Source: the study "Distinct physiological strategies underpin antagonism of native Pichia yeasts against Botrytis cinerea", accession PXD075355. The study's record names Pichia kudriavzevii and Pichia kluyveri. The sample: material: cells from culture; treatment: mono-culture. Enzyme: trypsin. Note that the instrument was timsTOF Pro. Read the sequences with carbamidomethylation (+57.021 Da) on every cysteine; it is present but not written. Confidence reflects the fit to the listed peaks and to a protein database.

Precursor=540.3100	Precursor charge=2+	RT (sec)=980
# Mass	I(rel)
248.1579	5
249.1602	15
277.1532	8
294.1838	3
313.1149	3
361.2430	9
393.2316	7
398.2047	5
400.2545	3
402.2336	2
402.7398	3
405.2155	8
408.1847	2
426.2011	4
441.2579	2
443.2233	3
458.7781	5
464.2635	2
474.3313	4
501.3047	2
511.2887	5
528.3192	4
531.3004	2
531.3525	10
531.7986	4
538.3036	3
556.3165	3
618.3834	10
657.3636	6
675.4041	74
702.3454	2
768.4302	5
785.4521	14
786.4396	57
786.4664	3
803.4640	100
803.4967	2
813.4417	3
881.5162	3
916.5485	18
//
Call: YLQGSGILTK
Assignment confidence: 99%
Mods: none
Elemental formula: C49H82N12O15
Calculated monoisotopic mass: 1078.6023 Da
Matched intensity: 84%
Bonds covered: 8 of 9
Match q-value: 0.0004
Neutral mass: 1078.605 Da
Order not shown by the fragments: T9-K10
Peak assignments: [(248.1579, "y2"), (249.1602, "a2"), (277.1532, "b2"), (361.2430, "y3"), (393.2316, "y8-H2O^2+"), (402.2336, "y8^2+"), (405.2155, "b3"), (458.7781, "y9^2+"), (474.3313, "y4"), (531.3004, "parent-H2O^2+"), (531.3525, "y5"), (531.7986, "parent-NH3^2+"), (618.3834, "y6"), (675.4041, "y7"), (702.3454, "b7-NH3"), (785.4521, "y8-H2O"), (786.4396, "y8-NH3"), (803.4640, "y8"), (916.5485, "y9")]